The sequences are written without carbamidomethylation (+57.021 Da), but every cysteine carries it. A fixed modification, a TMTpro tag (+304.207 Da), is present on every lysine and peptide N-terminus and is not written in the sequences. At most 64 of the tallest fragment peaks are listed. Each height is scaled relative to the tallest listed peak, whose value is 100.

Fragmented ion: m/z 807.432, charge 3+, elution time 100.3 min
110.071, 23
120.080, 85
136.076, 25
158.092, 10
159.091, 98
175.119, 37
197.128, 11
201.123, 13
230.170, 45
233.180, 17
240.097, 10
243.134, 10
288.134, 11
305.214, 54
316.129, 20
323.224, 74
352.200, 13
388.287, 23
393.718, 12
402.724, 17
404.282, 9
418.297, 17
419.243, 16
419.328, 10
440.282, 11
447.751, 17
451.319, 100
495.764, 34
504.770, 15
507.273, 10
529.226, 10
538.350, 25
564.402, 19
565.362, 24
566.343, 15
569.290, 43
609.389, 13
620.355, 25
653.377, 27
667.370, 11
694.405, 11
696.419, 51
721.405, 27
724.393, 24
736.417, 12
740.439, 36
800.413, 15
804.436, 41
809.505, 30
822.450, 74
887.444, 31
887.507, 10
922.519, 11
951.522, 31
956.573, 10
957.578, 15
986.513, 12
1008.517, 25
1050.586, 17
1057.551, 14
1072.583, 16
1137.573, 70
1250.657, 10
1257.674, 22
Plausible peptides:
1. DSITTWEILAVSM(ox)SDK (confidence 0.99)
Molecular formula: C94[13C]14H176N20[15N]4O35S
Calculated monoisotopic mass: 2419.2802 Da
Intensity explained: 39%
Cleavages seen: 13 of 15
Protein: Complement C3 (C3, P01024)
Protein positions: 797-812
Observed mass: 2419.274 Da
Residues the ladder does not order: D1-S2, W6-E7
Peak identities: 451.319: y1, 159.091: immonium W, 822.450: b5, 1137.573: b7, 305.214: intact tag, 804.436: b5-H2O, 887.444: y5, 653.377: y3, 721.405: b4, 620.355: b3, 800.413: y4, 566.343: y2, 1057.551: y7, 736.417: y4-CH4SO, 986.513: y6, 922.519: y6-CH4SO, 507.273: b2, 1250.657: b8

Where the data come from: The sample analysed here came from Homo sapiens. Digestion enzyme: trypsin. Run on Orbitrap Exploris 480, fragmented with HCD.